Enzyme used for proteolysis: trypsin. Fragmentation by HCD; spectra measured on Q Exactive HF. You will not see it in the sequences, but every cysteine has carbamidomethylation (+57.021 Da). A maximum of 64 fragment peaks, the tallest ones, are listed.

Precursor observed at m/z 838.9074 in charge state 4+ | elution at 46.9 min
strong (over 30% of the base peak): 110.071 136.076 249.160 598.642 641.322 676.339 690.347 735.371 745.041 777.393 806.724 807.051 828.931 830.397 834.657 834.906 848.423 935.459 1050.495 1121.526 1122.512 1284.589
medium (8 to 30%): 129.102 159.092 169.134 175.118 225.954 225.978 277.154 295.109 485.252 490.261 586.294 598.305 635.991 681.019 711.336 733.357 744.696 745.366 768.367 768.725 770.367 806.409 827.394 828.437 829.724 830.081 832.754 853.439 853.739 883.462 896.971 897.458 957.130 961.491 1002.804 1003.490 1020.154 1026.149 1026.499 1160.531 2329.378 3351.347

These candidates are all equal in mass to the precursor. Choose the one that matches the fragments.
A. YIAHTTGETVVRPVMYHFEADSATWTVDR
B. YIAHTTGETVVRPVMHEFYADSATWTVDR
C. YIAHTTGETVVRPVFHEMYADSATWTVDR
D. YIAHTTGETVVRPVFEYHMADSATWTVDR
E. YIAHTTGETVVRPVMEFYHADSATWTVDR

Select B (YIAHTTGETVVRPVMHEFYADSATWTVDR). b and y ion matches: 17 for A, 23 for B, 18 for C, 16 for D and 18 for E.

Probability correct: 99%
Interpreted peaks: immonium H at 110.071, immonium Y at 136.076, immonium W at 159.092, y1 at 175.118, a2 at 249.160, b2 at 277.154, b4 at 485.252, y4 at 490.261, b5 at 586.294, b16+++ at 598.305, b16+++ isotope at 598.642, b17+++ at 641.322, y5 at 676.339, b18+++ at 690.347, b19+++ at 744.696, b20+++ at 768.367, y6 at 777.393, b21+++ at 806.724, y21+++ at 827.394, b15++ at 828.437, parent-NH3++++ at 834.657, parent-NH3++++ isotope at 834.906, y7 at 848.423, b16++ at 896.971, y8 at 935.459, b17++ at 961.491, y27+++ at 1026.149, b18-NH3++ at 1026.499, y9 at 1050.495, y10 at 1121.526, y11 at 1284.589